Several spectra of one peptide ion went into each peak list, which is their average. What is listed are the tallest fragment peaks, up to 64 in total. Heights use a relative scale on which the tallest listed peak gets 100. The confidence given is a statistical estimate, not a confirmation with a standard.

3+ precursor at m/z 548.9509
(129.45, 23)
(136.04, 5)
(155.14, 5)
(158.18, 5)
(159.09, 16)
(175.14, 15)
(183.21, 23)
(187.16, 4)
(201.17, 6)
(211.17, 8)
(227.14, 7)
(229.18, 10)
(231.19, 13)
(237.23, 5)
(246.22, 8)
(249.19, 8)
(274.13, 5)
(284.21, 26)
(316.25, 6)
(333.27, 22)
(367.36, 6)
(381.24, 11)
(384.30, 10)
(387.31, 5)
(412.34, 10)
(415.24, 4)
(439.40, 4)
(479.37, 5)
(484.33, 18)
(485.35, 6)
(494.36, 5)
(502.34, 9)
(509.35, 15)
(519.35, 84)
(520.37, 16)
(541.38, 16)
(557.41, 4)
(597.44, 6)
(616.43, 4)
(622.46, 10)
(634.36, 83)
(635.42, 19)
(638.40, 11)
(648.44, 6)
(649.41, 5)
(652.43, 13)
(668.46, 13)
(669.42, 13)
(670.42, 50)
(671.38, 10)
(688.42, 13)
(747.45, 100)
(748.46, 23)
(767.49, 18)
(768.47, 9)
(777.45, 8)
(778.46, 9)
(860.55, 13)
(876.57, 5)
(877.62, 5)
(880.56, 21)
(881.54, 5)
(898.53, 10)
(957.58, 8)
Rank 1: EFKPGEPILDWSAR [firm]
Formula: C76H113N19O22
Residues whose order the peaks leave open: E1-P4, G5-E6
Labelled peaks: 158.18 (y1-NH3); 159.09 (imm(W)); 175.14 (y1); 229.18 (y2-NH3); 246.22 (y2); 249.19 (a2); 316.25 (y3-NH3); 333.27 (y3); 384.30 (b7-H2O++); 387.31 (b3-H2O); 479.37 (y8++); 484.33 (b4-H2O); 502.34 (b4); 519.35 (y4); 520.37 (y4 isotope); 541.38 (b5-H2O); 616.43 (y5-H2O); 634.36 (y5); 635.42 (y5 isotope); 670.42 (b6-H2O); 688.42 (b6); 747.45 (y6); 748.46 (y6 isotope); 767.49 (b7-H2O); 768.47 (b7-H2O isotope); 860.55 (y7); 880.56 (b8-H2O); 898.53 (b8); 957.58 (y8)

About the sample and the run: The sample material stems from Zea mays. Peptides were fragmented with HCD. MS2 resolution: low (0.5 m/z tolerance).